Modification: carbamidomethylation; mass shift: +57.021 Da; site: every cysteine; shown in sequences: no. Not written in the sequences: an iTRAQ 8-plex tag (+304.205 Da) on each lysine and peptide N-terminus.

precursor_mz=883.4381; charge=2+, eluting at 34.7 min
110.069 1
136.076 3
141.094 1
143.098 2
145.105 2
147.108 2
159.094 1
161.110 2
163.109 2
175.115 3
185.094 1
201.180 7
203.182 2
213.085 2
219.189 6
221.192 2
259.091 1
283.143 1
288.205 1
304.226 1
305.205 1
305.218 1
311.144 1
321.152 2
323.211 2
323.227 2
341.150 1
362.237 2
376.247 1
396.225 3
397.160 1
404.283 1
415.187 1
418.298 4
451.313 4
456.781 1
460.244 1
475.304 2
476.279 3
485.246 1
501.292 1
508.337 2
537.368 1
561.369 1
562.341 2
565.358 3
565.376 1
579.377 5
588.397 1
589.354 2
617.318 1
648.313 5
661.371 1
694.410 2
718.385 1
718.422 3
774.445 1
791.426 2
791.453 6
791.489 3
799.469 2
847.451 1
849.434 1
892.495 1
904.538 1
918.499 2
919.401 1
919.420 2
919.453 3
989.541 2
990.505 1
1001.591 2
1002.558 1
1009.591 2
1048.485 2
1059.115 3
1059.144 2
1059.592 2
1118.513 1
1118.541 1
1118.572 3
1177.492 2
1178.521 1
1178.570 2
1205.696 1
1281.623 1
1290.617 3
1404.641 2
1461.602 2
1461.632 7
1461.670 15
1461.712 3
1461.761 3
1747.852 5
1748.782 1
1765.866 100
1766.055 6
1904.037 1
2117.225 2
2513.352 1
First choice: GNLEEAAEYFYR
Assignment confidence: good
PTMs: only the fixed ones
Monoisotopic mass: 1764.8626 Da
Share of listed intensity explained: 42%
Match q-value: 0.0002
Order taken from the database: A7-E8, F10-R12
Peak labels: 136.08 -> imm. Y, 321.15 -> y2-17, 362.24 -> b1, 476.28 -> b2, 485.25 -> y3, 561.37 -> a3, 589.35 -> b3, 648.31 -> y4, 847.45 -> b5, 918.50 -> b6, 919.42 -> y7, 1048.49 -> y8, 1118.57 -> b8, 1281.62 -> b9, 1290.62 -> y10, 1404.64 -> y11, 1765.87 -> parent

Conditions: The sample originates from Arachis hypogaea. The enzyme used for digestion was trypsin. Measured on TripleTOF 5600.